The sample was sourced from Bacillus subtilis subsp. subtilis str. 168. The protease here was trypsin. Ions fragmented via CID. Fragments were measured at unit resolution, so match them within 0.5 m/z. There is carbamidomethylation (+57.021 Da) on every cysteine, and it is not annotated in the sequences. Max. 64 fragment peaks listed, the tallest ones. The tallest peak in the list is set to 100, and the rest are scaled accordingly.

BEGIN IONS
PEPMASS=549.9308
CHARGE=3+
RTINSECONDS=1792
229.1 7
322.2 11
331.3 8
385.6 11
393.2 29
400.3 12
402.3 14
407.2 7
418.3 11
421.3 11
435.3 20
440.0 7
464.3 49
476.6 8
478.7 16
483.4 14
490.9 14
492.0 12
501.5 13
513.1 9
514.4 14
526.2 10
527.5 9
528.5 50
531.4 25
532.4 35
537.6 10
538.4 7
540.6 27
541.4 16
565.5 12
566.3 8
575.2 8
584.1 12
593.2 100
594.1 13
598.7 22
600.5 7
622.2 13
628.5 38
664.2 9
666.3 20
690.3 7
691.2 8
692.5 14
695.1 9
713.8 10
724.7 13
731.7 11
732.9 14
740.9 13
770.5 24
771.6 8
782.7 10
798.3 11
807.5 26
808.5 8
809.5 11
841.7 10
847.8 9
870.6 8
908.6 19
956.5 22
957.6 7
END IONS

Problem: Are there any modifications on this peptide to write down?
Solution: Yes, it carries oxidation on M14.

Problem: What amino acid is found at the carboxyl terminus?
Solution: Arginine, written R.

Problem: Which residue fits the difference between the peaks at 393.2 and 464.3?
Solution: The distance between the peaks is 71.1, which fits the residue mass of alanine (A), 71.0.

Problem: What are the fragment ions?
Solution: y2 322.2, y3 393.2, y4 464.3, y6 692.5, y7 807.5, y8²⁺ 440.0, y10²⁺ 532.4, y13²⁺ 695.1, b7 770.5, b8²⁺ 421.3, b9 956.5, b9²⁺ 478.7, b10²⁺ 528.5, b12²⁺ 628.5, b13²⁺ 664.2, y5-H2O 575.2, b11²⁺ or y5 593.2, b7 13C 771.6, y7 13C 808.5, b9 13C 957.6

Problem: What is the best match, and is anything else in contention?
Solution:
  KMPDLNAADVEAAM[Oxidation]R | 99%

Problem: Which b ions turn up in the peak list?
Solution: b7, b8, b9, b10, b12 and b13.